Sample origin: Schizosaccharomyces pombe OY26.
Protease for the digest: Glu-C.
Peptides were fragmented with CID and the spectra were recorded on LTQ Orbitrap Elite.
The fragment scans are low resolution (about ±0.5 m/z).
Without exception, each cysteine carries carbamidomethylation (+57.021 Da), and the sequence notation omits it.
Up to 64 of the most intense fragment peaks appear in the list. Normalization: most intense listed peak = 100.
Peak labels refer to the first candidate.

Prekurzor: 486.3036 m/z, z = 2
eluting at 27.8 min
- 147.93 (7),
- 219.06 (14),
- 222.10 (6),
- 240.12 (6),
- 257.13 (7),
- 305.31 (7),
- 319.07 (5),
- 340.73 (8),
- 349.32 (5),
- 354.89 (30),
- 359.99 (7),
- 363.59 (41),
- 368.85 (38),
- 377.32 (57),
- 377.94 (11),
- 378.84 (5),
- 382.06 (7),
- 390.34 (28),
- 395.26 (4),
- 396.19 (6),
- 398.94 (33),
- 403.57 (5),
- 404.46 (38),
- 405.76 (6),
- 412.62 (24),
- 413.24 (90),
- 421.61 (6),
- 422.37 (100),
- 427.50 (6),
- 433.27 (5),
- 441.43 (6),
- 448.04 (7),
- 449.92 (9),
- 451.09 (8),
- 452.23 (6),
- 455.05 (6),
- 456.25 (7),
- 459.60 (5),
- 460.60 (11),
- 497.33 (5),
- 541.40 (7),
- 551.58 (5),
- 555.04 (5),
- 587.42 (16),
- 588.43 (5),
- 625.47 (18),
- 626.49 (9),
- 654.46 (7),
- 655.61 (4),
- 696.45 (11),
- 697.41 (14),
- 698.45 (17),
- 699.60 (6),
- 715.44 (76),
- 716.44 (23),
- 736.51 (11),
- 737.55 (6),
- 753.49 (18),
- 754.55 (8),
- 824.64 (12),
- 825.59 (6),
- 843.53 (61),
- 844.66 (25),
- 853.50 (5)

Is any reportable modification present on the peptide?
No reportable modification.

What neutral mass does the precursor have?
Neutral mass: 970.593 Da; formula: (m/z − 1.00728) × 2.

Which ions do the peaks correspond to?
mz,ion
219.06,y2 +AE
587.42,y5 +RLV
715.44,y6 +Q
843.53,y7 +K
422.37,y7 2+
257.13,b2 +KK
541.40,b4 +QR
654.46,b5 +L
753.49,b6 +V
377.32,b6 2+
824.64,b7 +A
697.41,y6-H2O
698.45,y6-NH3
240.12,b2-NH3
736.51,b6-NH3
588.43,y5 iso1
699.60,y6-NH3 iso1
716.44,y6 iso1
737.55,b6-NH3 iso1
754.55,b6 iso1
844.66,y7 iso1

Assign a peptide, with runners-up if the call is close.
1. KKQRLVAE - near certain, 99%

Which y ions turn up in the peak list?
y2, y5, y6 and y7.

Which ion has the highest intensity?
Assignment for m/z 422.37: y7 2+, i.e. the last 7 residues (KQRLVAE), charge 2+.

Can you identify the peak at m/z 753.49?
The ion at m/z 753.49 is b6, corresponding to the first 6 residues (KKQRLV), charge 1+.

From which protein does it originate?
Large ribosomal subunit protein eL8 (rpl8, O13672), residues 105 to 112.